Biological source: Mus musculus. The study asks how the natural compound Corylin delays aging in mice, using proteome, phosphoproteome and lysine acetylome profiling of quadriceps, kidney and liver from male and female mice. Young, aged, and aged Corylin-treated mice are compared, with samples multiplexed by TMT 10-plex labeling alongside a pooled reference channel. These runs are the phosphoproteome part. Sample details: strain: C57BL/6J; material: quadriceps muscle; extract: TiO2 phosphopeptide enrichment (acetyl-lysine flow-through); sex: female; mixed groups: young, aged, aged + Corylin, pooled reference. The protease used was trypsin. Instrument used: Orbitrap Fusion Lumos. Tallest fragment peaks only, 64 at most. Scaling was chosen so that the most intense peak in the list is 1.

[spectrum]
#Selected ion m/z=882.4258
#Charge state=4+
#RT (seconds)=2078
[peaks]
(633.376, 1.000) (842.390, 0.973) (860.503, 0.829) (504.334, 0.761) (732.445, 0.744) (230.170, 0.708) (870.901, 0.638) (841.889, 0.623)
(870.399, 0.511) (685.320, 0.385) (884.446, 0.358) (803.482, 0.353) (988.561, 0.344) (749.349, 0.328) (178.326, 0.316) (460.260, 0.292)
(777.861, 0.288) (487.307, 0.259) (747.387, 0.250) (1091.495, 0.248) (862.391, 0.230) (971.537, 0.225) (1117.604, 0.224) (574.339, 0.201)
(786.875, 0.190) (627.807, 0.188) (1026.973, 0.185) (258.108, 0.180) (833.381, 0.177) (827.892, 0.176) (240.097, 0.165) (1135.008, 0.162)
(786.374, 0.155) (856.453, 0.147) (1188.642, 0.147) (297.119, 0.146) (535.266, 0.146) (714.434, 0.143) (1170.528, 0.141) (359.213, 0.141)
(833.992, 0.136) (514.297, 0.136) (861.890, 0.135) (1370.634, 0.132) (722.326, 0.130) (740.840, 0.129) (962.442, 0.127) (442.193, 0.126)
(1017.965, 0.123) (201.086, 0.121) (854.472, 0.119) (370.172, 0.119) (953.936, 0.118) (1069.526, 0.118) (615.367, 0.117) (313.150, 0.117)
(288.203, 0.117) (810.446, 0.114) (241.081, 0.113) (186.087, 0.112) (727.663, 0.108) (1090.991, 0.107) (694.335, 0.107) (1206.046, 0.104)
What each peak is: 186.087 int(GQ), 201.086 int(AE), 230.170 cleaved tag, 240.097 int(QE-H2O), 258.108 int(QE), 313.150 int(PSQ), 359.213 b1, 370.172 int(QGPS), 442.193 int(PSQE), 460.260 b2, 487.307 y2-NH3, 504.334 y2, 535.266 b7++, 615.367 y3-H2O, 627.807 b9++, 633.376 y3, 685.320 b10++, 714.434 y4-H2O, 732.445 y4, 740.840 b11-NH3++, 747.387 b4, 749.349 b11++, 777.861 b12++, 803.482 y5, 833.381 b13-NH3++, 841.889 b13++, 842.390 b13++ isotope, 856.453 a5, 860.503 y6, 861.890 b14-NH3++, 862.391 b14-NH3++ isotope, 870.399 b14++, 870.901 b14++ isotope, 884.446 b5, 953.936 b16-NH3++, 962.442 b16++, 971.537 y7-NH3, 988.561 y7, 1017.965 b17-NH3++, 1069.526 b7, 1090.991 b18++, 1091.495 b18++ isotope, 1117.604 y8, 1188.642 y9
Match: [+229.1629]-ETPW[+3.9949]HGQGQDQGQGPSQESAAEQGAVEK[+229.1629]Q
ID confidence: 90%
Next best: none found
PTMs: a TMT 6/10/11-plex tag on the N-terminus, oxidation to kynurenine on W4 and a TMT 6/10/11-plex tag on K28 | Error: -0.6 ppm | Backbone bonds with an ion: 21 of 28 | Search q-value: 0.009 | Source protein: Synaptophysin-like protein 2 (Sypl2, O89104) | Location: 236-264 | Neutral mass: 3525.674 Da | Order not shown by the fragments: P3-W4, G6-Q7, G8-Q9, P15-S16, Q17-E18, S19-A20, K28-Q29